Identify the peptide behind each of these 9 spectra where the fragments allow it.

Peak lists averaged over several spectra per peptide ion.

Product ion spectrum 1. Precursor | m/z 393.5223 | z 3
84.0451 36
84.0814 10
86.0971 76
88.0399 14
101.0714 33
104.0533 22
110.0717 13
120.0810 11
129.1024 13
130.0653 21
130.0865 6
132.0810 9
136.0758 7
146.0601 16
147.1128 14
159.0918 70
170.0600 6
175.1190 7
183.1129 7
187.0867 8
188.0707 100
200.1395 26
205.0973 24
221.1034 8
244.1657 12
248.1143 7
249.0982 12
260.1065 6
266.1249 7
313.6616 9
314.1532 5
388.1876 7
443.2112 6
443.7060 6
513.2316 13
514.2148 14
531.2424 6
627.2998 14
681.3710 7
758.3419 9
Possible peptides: {"QHQHLMQAW": 0.99}
Intensity explained: 58%; Source protein: Arginine--tRNA ligase (argS, P11875)
Interpreted peaks: y1 (205.0973), b2 (266.1249), b4 (531.2424), b6^2 (388.1876), y1-H2O (187.0867), b2-H2O (248.1143), b2-NH3 (249.0982), b4-H2O (513.2316), b4-NH3 (514.2148), b5-NH3 (627.2998), b5-H2O^2 (313.6616), b5-NH3^2 (314.1532), b6-NH3 (758.3419), b7-H2O^2 (443.2112), b7-NH3^2 (443.7060), a1 (101.0714), internal MQ (260.1065), imm. Q-NH3 (84.0451), imm. L/I (86.0971), imm. M (104.0533), imm. H (110.0717), imm. W (159.0918)

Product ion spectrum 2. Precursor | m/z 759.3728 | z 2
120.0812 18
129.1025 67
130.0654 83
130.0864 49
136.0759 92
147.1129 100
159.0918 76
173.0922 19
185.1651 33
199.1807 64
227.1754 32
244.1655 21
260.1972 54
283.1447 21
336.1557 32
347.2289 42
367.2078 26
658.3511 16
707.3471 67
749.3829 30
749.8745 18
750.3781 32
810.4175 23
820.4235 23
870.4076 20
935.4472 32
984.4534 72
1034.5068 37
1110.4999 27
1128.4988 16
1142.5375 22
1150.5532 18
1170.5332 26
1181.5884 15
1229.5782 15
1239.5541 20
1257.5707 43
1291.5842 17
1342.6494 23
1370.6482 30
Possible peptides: {"Q[Gln->pyro-Glu]VRPGADYN[Deamidated]WSLK": 0.99}
Intensity explained: 40%; Source protein: Lipoyl synthase (lipA, P60716)
Interpreted peaks: y1 (147.1129), y2 (260.1972), y3 (347.2289), b3 (367.2078), b7 (707.3471), b8 (870.4076), y1-H2O (129.1025), y1-NH3 (130.0864), imm. Y (136.0759), imm. W (159.0918)

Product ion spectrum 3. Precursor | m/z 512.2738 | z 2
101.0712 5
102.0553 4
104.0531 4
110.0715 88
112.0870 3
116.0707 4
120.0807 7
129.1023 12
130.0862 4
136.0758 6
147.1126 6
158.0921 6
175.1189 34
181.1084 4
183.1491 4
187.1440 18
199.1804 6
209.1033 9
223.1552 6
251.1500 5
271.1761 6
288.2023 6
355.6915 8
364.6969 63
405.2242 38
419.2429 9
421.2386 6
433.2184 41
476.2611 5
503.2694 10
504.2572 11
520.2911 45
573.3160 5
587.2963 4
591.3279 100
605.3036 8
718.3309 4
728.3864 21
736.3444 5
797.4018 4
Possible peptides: {"Q[Gln->pyro-Glu]ALHATMLR": 0.99}
Intensity explained: 88%; Source protein: Ribosomal large subunit pseudouridine synthase D (rluD, P33643)
Interpreted peaks: y1 (175.1189), y2 (288.2023), y3 (419.2429), y4 (520.2911), y5 (591.3279), y6 (728.3864), y6^2 (364.6969), y7^2 (421.2386), b4 (433.2184), b5 (504.2572), b6 (605.3036), b7 (736.3444), y1-NH3 (158.0921), y2-NH3 (271.1761), y5-H2O (573.3160), y6-H2O^2 (355.6915), b6-H2O (587.2963), b7-H2O (718.3309), a4 (405.2242), a5 (476.2611), parent-H2O^2 (503.2694), internal HA-CO (181.1084), internal HA (209.1033), internal LH-CO (223.1552), internal LH (251.1500), imm. M (104.0531), imm. H (110.0715), imm. R-NH3 (112.0870)

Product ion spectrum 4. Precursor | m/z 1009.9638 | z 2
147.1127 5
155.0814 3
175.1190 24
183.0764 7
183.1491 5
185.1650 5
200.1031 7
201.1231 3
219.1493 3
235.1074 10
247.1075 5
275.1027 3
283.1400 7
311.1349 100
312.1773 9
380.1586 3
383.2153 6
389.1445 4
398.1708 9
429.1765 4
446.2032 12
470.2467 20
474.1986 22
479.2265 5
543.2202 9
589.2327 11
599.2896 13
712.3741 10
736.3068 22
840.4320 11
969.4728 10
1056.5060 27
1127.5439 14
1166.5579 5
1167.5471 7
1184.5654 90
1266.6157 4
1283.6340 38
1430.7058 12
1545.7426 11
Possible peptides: {"Q[Gln->pyro-Glu]AQYN[Deamidated]FVGASEQLESAHR": 0.99}
Intensity explained: 82%; Source protein: Outer membrane protein TolC (tolC, P02930)
Interpreted peaks: y1 (175.1190), y2 (312.1773), y3 (383.2153), y4 (470.2467), y5 (599.2896), y6 (712.3741), y7 (840.4320), y8 (969.4728), y9 (1056.5060), y10 (1127.5439), y11 (1184.5654), y12 (1283.6340), y13 (1430.7058), y14 (1545.7426), b2 (183.0764), b3 (311.1349), b4 (474.1986), y11-H2O (1166.5579), y11-NH3 (1167.5471), y12-NH3 (1266.6157), a2 (155.0814), a3 (283.1400), a4 (446.2032), internal AQ (200.1031)

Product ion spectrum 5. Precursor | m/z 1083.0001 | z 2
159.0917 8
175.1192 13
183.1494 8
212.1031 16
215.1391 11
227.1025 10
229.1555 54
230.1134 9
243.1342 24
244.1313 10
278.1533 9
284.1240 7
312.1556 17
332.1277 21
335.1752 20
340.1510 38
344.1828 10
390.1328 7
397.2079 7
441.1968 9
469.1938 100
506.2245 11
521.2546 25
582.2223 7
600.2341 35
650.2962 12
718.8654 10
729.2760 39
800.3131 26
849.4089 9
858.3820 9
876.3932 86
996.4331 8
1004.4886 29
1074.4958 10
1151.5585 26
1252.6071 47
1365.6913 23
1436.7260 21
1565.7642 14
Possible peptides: {"Q[Gln->pyro-Glu]DLEMEALTFKPEEWGMK": 0.99}
Intensity explained: 82%; Source protein: NADH-quinone oxidoreductase subunit C/D (nuoC, P33599)
Interpreted peaks: y2 (278.1533), y3 (335.1752), y4 (521.2546), y5 (650.2962), y7 (876.3932), y8 (1004.4886), y9 (1151.5585), y10 (1252.6071), y11 (1365.6913), y12 (1436.7260), y12^2 (718.8654), y13 (1565.7642), b3 (340.1510), b4 (469.1938), b5 (600.2341), b6 (729.2760), b7 (800.3131), y7-H2O (858.3820), b5-H2O (582.2223), b9-H2O (996.4331), a3 (312.1556), a4 (441.1968), parent-NH3^2 (1074.4958), internal LT (215.1391), internal PE (227.1025), internal LE (243.1342), internal MEA (332.1277), internal EME (390.1328), imm. W (159.0917)

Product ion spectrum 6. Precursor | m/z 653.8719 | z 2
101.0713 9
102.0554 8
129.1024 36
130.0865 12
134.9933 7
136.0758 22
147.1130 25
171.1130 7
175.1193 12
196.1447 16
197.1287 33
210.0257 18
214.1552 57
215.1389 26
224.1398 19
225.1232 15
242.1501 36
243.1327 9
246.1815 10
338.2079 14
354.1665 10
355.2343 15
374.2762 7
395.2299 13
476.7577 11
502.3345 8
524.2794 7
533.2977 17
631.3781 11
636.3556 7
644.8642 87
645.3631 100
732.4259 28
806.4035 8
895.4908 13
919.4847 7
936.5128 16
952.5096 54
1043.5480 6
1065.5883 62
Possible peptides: {"QLLGYTEQKVK": 0.99}
Intensity explained: 80%
Interpreted peaks: y1 (147.1130), y2 (246.1815), y3 (374.2762), y4 (502.3345), y5 (631.3781), y6 (732.4259), y7 (895.4908), y8 (952.5096), y8^2 (476.7577), y9 (1065.5883), y9^2 (533.2977), b2 (242.1501), b3 (355.2343), y1-H2O (129.1024), y1-NH3 (130.0865), b2-H2O (224.1398), b2-NH3 (225.1232), b3-NH3 (338.2079), b4-NH3 (395.2299), b9-H2O (1043.5480), a1 (101.0713), a2 (214.1552), parent-H2O^2 (644.8642), parent-NH3^2 (645.3631), internal LG (171.1130), imm. E (102.0554), imm. Y (136.0758)

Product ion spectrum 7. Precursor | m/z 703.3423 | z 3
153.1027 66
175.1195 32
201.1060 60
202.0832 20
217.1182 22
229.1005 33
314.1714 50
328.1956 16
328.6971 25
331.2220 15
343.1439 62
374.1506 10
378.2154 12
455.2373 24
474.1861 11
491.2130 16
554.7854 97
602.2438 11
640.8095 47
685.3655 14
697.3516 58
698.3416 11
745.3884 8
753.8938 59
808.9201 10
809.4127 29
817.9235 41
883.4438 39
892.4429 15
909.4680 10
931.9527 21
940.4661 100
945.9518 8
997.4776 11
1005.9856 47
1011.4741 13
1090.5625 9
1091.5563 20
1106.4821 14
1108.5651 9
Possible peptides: {"PMNMQLLGDAQPHTGGERR": 0.99}
Intensity explained: 73%; Source protein: ATP-dependent RNA helicase DeaD (deaD, P0A9P6)
Interpreted peaks: y1 (175.1195), y2 (331.2220), y8 (909.4680), y8^2 (455.2373), y10 (1108.5651), y10^2 (554.7854), y12^2 (640.8095), y13^2 (697.3516), y14^2 (753.8938), y15^2 (817.9235), y16^2 (883.4438), y17^2 (940.4661), y18^2 (1005.9856), b2 (229.1005), b3 (343.1439), b4 (474.1861), b5 (602.2438), y8-NH3 (892.4429), y10-H2O (1090.5625), y15-H2O^2 (808.9201), y15-NH3^2 (809.4127), y17-NH3^2 (931.9527), y18-NH3^2 (997.4776), a2 (201.1060), internal NMQ (374.1506)

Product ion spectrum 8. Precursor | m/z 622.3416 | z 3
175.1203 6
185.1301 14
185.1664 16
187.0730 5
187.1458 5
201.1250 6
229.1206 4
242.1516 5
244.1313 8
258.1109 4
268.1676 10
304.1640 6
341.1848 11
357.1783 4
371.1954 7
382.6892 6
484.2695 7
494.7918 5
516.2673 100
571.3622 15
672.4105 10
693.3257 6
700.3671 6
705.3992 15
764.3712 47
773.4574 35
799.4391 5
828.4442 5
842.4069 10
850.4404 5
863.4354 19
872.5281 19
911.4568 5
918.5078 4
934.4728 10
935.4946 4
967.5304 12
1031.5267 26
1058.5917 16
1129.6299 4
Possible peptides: {"PPAGKPMPIVIPSYNGAR": 0.60}
Interpreted peaks: y1 (175.1203), y7 (764.3712), y7^2 (382.6892), b10^2 (494.7918), y2-NH3 (229.1206)

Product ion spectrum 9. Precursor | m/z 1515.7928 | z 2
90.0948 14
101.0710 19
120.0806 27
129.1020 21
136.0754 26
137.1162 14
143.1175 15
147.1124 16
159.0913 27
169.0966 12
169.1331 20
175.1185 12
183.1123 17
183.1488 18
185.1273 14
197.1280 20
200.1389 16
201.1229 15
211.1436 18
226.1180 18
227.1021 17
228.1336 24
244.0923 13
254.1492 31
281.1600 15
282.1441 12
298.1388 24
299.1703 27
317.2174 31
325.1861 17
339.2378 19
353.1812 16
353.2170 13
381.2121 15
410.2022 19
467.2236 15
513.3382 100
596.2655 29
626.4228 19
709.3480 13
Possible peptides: {"QVAVSGWQENSGVSLEQLVETYLPVGLK": 0.60}
Interpreted peaks: y1 (147.1124), y3 (317.2174), y5 (513.3382), y6 (626.4228), b2 (228.1336), b3 (299.1703), y1-H2O (129.1020), b3-H2O (281.1600), b3-NH3 (282.1441), b4-NH3 (381.2121), a1 (101.0710), a2 (200.1389), internal PV-CO (169.1331), internal SL-H2O (183.1123), internal LP-CO (183.1488), internal PV (197.1280), internal SL (201.1229), internal LP (211.1436), internal EN (244.0923), internal PVG (254.1492), imm. Y (136.0754), imm. W (159.0913)

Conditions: Derived from Escherichia coli. Fragmentation | HCD.